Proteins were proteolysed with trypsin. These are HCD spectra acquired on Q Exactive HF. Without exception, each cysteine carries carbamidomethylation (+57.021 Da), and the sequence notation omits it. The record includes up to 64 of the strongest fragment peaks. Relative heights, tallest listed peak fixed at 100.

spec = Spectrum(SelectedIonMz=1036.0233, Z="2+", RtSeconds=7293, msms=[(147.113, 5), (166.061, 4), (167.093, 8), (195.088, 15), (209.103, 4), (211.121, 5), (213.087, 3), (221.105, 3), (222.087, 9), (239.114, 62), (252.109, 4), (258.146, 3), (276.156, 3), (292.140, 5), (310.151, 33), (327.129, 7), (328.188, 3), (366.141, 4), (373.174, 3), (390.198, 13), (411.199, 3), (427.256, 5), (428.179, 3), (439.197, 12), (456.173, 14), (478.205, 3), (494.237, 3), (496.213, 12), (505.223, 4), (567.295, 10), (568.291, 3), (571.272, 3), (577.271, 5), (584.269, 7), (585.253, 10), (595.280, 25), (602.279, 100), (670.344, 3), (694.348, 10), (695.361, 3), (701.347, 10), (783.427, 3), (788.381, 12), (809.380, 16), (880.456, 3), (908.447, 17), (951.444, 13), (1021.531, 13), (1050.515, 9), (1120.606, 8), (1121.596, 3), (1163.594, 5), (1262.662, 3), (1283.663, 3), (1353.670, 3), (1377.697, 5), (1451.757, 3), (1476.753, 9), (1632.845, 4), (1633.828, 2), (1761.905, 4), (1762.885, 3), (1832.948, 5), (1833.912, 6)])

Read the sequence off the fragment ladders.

Precursor m/z 1036.0233, charge 2+, neutral mass 2070.032 Da.

y fragments, read from the C-terminus, starting with one water and one proton (19.018):
y1 147.113: +128.095 = K
y2 276.156: +129.043 = E
y3 390.198: +114.042 = N
y4 505.223: +115.025 = D
y5 602.279: +97.056 = P
y6 701.347: +99.068 = V
y7 788.381: +87.034 = S
y8 951.444: +163.063 = Y
y9 1050.515: +99.071 = V
y10 1163.594: +113.079 = L/I
y11 1262.662: +99.068 = V
y12 1377.697: +115.035 = D
y13 1476.753: +99.056 = V
y? 1632.845: +156.092 = a gap (could be R, or G + V, in either order)
y? 1761.905: +129.060 = E
y? 1832.948: +71.043 = A
From the last y ion to the intact peptide (MH+): 238.09 = a gap (could be H + T, in either order)

The b ladder begins at 1.007 (a proton) and is read from the N-terminus:
b2 239.114: +238.107 = a gap (could be H + T, in either order)
b3 310.151: +71.037 = A
b4 439.197: +129.046 = E
b5 496.213: +57.016 = G
b6 595.280: +99.067 = V
b7 694.348: +99.068 = V
b8 809.380: +115.032 = D
b9 908.447: +99.067 = V
b10 1021.531: +113.084 = L/I
b11 1120.606: +99.075 = V
b12 1283.663: +163.057 = Y

That gives [gap 238.107]AEGVVDVLVYSVPDNEK; these steps do not settle the rest. L = Leu or Ile.

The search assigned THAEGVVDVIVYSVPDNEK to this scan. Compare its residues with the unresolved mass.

238.107 = TH (calculated 238.107)
Its calculated mass is 2070.027 Da, and the precursor gives 2070.032.

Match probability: 0.99
Peaks accounted for:
- 147.11: y1+
- 209.10: int. HA
- 211.12: a2+
- 213.09: int. PD
- 221.11: b2-H2O+
- 239.11: b2+
- 258.15: y2-H2O+
- 276.16: y2+
- 292.14: b3-H2O+
- 310.15: b3+
- 327.13: int. PDN
- 328.19: int. DVI
- 373.17: y3-NH3+
- 390.20: y3+
- 411.20: a4+
- 427.26: int. VDVI
- 439.20: b4+
- 456.17: int. PDNE
- 478.21: b5-H2O+
- 496.21: b5+
- 505.22: y4+
- 577.27: b6-H2O+
- 584.27: y5-H2O+
- 585.25: y5-NH3+
- 595.28: b6+
- 602.28: y5+
- 694.35: b7+
- 701.35: y6+
- 788.38: y7+
- 809.38: b8+
- 880.46: a9+
- 908.45: b9+
- 951.44: y8+
- 1021.53: b10+
- 1050.52: y9+
- 1120.61: b11+
- 1163.59: y10+
- 1262.66: y11+
- 1283.66: b12+
- 1377.70: y12+
- 1451.76: b14-H2O+
- 1476.75: y13+
- 1632.85: y15+
- 1761.91: y16+
- 1832.95: y17+